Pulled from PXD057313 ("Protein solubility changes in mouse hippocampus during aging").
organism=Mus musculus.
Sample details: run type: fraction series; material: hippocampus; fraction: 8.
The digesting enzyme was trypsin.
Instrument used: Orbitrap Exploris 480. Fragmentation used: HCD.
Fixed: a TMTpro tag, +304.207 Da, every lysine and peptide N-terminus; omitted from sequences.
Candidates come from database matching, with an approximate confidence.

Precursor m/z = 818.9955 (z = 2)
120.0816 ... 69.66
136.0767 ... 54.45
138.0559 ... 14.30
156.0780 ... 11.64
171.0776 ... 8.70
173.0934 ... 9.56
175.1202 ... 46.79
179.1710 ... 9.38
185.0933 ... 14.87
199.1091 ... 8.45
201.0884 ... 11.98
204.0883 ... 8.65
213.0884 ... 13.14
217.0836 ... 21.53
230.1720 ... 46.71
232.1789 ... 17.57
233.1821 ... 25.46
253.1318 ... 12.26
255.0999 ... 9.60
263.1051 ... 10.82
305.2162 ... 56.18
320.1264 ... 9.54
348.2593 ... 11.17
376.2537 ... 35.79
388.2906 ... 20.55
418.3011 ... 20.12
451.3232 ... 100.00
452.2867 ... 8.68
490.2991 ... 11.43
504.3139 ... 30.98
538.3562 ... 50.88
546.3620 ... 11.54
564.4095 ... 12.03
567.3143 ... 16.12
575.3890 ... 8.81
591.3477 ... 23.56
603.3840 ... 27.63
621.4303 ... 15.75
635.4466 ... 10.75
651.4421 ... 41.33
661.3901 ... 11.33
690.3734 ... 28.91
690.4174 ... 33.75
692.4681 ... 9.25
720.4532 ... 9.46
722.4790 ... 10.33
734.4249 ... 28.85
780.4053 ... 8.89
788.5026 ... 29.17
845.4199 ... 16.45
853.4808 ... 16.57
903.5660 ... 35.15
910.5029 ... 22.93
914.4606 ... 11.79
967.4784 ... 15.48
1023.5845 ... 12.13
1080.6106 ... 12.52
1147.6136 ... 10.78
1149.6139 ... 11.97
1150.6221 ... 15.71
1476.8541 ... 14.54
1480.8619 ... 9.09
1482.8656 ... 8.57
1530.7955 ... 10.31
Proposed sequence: AQVMPNGALK, probability 99%
Molecular formula: C60[13C]14H127N15[15N]4O19S | Cleavages seen: 8 of 9 | Organism: Mus musculus | Observed mass: 1635.976 Da | Order not fixed by the main ion series: P5-N6
Explained peaks: 451.3232 [y1] | 564.4095 [y2] | 635.4466 [y3] | 692.4681 [y4] | 903.5660 [y6] | 452.2867 [y6++] | 376.2537 [b1] | 504.3139 [b2] | 603.3840 [b3] | 734.4249 [b4] | 348.2593 [a1] | 575.3890 [a3] | 305.2162 [tag ion]